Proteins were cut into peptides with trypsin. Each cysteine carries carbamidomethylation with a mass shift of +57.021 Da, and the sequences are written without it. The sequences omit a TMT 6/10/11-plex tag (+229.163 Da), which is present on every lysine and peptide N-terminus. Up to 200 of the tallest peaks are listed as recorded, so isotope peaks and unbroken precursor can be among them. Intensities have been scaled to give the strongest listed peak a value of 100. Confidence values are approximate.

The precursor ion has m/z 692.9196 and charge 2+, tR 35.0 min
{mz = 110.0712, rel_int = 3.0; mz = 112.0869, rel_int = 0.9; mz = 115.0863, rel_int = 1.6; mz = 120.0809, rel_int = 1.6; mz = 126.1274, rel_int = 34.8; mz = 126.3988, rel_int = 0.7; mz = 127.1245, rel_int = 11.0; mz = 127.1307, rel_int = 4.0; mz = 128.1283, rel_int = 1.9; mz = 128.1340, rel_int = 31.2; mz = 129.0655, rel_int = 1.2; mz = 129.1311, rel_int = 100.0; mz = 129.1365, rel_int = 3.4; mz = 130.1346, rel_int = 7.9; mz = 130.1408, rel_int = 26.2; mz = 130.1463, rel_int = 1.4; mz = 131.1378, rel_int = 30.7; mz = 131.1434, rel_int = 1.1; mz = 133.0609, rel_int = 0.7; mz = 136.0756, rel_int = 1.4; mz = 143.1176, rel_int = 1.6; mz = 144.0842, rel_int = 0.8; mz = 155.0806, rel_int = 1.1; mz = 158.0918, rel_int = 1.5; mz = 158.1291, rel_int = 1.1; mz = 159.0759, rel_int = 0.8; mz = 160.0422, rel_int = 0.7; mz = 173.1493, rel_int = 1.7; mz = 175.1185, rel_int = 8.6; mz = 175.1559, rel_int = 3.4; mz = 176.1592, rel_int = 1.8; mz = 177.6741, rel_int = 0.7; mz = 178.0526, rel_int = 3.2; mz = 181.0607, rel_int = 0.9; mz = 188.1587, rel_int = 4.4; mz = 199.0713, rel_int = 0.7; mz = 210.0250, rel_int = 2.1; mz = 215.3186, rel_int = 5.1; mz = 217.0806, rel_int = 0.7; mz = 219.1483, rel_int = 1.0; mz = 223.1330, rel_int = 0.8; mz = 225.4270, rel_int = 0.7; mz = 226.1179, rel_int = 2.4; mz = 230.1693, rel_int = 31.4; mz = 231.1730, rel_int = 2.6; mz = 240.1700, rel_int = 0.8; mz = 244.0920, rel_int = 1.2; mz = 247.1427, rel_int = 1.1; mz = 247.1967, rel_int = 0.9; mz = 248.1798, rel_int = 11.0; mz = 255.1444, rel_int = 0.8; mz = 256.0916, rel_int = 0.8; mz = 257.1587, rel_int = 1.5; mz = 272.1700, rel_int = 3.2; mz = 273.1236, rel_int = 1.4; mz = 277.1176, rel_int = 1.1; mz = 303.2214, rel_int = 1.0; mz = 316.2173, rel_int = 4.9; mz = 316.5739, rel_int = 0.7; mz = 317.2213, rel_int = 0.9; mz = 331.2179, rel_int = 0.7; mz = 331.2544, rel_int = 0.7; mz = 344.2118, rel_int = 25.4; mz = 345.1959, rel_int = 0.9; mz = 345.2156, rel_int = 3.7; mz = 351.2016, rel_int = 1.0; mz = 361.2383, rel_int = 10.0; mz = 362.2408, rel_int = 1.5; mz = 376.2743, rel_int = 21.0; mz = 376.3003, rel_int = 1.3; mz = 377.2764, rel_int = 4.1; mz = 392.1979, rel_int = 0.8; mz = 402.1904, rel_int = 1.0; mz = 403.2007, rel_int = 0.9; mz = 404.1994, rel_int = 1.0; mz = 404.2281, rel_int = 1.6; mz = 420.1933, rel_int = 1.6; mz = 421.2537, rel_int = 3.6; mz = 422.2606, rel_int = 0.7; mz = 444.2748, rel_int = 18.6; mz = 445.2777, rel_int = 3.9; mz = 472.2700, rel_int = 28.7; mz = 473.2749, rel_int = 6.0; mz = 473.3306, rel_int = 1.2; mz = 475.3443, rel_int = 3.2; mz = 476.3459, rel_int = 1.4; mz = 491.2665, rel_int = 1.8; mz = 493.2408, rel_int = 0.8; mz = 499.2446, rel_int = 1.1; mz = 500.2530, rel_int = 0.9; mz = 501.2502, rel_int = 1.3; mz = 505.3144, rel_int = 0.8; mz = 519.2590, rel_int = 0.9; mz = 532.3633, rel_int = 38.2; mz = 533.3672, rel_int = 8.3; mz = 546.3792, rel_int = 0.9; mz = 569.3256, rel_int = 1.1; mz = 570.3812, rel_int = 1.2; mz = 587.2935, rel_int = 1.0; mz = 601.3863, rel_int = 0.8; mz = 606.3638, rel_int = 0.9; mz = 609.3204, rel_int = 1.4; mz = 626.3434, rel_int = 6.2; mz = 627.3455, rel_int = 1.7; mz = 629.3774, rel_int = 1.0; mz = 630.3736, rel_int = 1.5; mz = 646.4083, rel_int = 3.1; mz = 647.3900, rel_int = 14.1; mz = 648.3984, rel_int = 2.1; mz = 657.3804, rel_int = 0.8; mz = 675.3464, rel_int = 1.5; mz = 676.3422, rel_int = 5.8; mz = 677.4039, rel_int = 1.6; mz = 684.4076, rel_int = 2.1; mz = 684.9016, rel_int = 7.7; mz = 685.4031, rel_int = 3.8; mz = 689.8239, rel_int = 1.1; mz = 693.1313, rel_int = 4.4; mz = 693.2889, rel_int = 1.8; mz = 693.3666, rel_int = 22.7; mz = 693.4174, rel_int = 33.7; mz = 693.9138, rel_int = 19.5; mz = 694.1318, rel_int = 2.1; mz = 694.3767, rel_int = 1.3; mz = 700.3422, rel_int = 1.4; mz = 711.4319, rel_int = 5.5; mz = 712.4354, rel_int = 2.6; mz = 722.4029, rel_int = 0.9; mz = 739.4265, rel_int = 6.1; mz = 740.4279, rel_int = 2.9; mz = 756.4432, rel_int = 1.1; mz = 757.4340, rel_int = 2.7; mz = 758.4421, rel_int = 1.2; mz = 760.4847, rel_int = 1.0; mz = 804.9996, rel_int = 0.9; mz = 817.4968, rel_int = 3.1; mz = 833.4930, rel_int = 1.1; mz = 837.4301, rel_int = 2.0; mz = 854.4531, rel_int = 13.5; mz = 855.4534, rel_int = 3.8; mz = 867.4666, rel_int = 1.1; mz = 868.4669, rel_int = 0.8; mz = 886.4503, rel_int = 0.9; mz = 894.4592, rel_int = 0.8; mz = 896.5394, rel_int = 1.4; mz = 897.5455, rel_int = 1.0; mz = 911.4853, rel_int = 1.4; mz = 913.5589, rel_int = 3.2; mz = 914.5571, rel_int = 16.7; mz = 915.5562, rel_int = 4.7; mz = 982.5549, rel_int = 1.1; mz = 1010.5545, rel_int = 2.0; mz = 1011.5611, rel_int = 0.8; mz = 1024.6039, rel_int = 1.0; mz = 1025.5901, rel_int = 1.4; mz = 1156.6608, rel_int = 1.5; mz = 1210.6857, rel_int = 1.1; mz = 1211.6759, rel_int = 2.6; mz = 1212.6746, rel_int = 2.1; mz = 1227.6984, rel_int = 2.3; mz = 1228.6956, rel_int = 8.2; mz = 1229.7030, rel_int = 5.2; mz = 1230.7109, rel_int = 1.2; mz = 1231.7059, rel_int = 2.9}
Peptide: NQPGINGVK [99%]
Mods: only the fixed ones
Chemical formula: C55[13C]8H107N15[15N]2O17
Theoretical neutral mass: 1383.8240 Da
Bond coverage: 8 of 8
Measured neutral mass: 1383.825 Da
Labelled peaks:
tag reporter 129.1311
y3 532.3633
tag reporter 126.1274
tag ion 230.1693
tag reporter 128.1340
tag reporter 131.1378
b2 472.2700
tag reporter 130.1408
b1 344.2118
y1 376.2743
a2 444.2748
tag reporter 127.1245
y3+i 533.3672
tag reporter 130.1346
b4 626.3434
b5 739.4265
b2+i 473.2749
a5 711.4319
a1 316.2173
y1+i 377.2764
tag reporter 127.1307
a2+i 445.2777
b1+i 345.2156
tag reporter 129.1365
y7 913.5589
y2 475.3443
y4 646.4083
b5+i 740.4279
tag ion+i 231.1730
a5+i 712.4354
int QP 226.1179
p-17(2+) 684.4076
tag reporter 128.1283
b4+i 627.3455
y2+i 476.3459
y7-17 896.5394
tag reporter 130.1463
b4-17 609.3204
int PG 155.0806
tag reporter 131.1434
b3 569.3256
y7-17+i 897.5455
y8-17 1024.6039
y4-17 629.3774
a1+i 317.2213
b5-17 722.4029